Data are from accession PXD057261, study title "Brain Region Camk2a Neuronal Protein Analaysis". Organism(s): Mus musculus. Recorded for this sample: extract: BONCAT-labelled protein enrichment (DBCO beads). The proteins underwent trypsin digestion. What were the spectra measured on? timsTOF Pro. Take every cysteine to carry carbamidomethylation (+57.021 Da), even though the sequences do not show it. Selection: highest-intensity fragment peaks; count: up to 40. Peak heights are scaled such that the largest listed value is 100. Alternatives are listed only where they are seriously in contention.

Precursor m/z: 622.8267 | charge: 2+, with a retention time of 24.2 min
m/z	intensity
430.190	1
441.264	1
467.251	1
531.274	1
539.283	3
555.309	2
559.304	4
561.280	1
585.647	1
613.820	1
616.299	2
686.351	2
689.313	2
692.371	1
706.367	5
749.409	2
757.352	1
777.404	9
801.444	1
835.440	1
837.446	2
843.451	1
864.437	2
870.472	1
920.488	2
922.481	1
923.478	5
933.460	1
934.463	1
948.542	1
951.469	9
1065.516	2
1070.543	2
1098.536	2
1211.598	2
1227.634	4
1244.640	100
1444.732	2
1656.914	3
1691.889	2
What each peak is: {"539.283": "y5", "686.351": "y6 +F", "559.304": "b4", "706.367": "b5 +F", "777.404": "b6 +A", "864.437": "b7 +S", "951.469": "b8 +S", "1098.536": "b9 +F", "933.460": "b8-H2O", "749.409": "a6", "923.478": "a8", "1070.543": "a9", "613.820": "prec-H2O++", "1244.640": "prec", "934.463": "b8-H2O isotope"}
Best candidate: (fo)-RNFLFASSFK
Probability: 50%
Could also be: another sequence or form, probability 50%
Neutral mass: 1243.639 Da